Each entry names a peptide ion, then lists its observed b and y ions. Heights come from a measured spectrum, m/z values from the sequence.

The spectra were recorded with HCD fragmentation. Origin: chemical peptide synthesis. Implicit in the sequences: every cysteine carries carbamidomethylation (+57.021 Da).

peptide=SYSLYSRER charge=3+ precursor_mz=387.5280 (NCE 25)
[
175.119 = 3% [y1+]
251.103 = 4% [b2+]
355.683 = 4% [y5++]
412.225 = 6% [y6++]
455.741 = 100% [y7++]
537.272 = 11% [y8++]
710.358 = 1% [y5+]
]

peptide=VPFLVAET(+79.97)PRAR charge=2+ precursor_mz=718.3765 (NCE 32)
[
175.119 = 26% [y1+]
197.128 = 61% [b2+]
344.197 = 87% [b3+]
457.281 = 86% [b4+]
490.240 = 10% [y8++]
499.310 = 85% [y4+]
556.349 = 26% [b5+]
627.386 = 13% [b6+]
668.842 = 100% [y11++]
680.324 = 12% [y5+]
809.367 = 15% [y6+]
880.404 = 74% [y7+]
979.472 = 38% [y8+]
1092.556 = 22% [y9+]
1239.625 = 13% [y10+]
]

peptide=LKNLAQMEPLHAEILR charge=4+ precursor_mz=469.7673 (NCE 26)
[
175.119 = 7% [y1+]
242.186 = 1% [b2+]
270.679 = 3% [b5++]
288.203 = 1% [y2+]
316.859 = 3% [y8+++]
334.708 = 3% [b6++]
356.229 = 7% [b3+]
369.716 = 28% [y6++]
401.287 = 3% [y3+]
426.259 = 5% [y7++]
469.313 = 12% [b4+]
474.785 = 100% [y8++]
539.306 = 13% [y9++]
540.350 = 13% [b5+]
588.326 = 22% [y15+++]
601.367 = 25% [y5+]
604.826 = 49% [y10++]
638.348 = 3% [b11++]
668.409 = 12% [b6+]
668.856 = 11% [y11++]
704.374 = 3% [y12++]
738.426 = 20% [y6+]
851.510 = 3% [y7+]
948.562 = 17% [y8+]
]

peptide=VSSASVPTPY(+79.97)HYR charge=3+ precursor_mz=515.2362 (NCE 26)
[
175.119 = 3% [y1+]
187.108 = 25% [b2+]
238.124 = 2% [y3++]
274.140 = 1% [b3+]
345.177 = 5% [b4+]
408.165 = 27% [y5++]
432.209 = 3% [b5+]
458.689 = 3% [y6++]
507.216 = 100% [y7++]
531.277 = 1% [b6+]
556.750 = 16% [y8++]
600.266 = 14% [y9++]
635.784 = 11% [y10++]
679.300 = 37% [y11++]
722.816 = 26% [y12++]
815.324 = 27% [y5+]
916.371 = 6% [y6+]
1013.424 = 75% [y7+]
1112.492 = 1% [y8+]
]

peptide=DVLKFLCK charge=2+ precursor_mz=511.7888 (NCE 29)
[
147.113 = 44% [y1+]
215.103 = 86% [b2+]
307.143 = 46% [y2+]
328.187 = 16% [b3+]
348.199 = 12% [y5++]
404.741 = 100% [y6++]
420.228 = 21% [y3+]
454.275 = 46% [y7++]
456.282 = 5% [b4+]
567.296 = 82% [y4+]
603.350 = 12% [b5+]
695.391 = 78% [y5+]
716.434 = 14% [b6+]
808.475 = 82% [y6+]
876.465 = 9% [b7+]
]

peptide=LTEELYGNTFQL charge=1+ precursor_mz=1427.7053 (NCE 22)
[
679.341 = 65% [y6+]
749.372 = 31% [b6+]
806.393 = 23% [b7+]
842.404 = 49% [y7+]
920.436 = 44% [b8+]
955.488 = 25% [y8+]
1021.484 = 79% [b9+]
1168.552 = 60% [b10+]
1296.611 = 100% [b11+]
]

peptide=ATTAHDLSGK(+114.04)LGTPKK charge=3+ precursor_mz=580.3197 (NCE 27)
[
147.113 = 19% [y1+]
173.092 = 21% [b2+]
274.140 = 2% [b3+]
275.208 = 4% [y2+]
322.211 = 4% [y6++]
345.177 = 2% [b4+]
372.261 = 32% [y3+]
443.279 = 10% [y7++]
471.790 = 15% [y8++]
473.308 = 11% [y4+]
482.236 = 5% [b5+]
515.306 = 12% [y9++]
530.330 = 63% [y5+]
548.773 = 28% [b10++]
571.848 = 9% [y10++]
597.263 = 15% [b6+]
605.315 = 16% [b11++]
629.362 = 10% [y11++]
633.826 = 3% [b12++]
643.414 = 64% [y6+]
684.349 = 8% [b13++]
697.891 = 61% [y12++]
710.347 = 17% [b7+]
733.410 = 36% [y13++]
783.934 = 100% [y14++]
796.923 = 11% [b15++]
797.379 = 17% [b8+]
834.457 = 15% [y15++]
854.400 = 9% [b9+]
942.573 = 7% [y8+]
1029.605 = 6% [y9+]
1096.538 = 5% [b10+]
1142.689 = 2% [y10+]
1367.691 = 5% [b13+]
]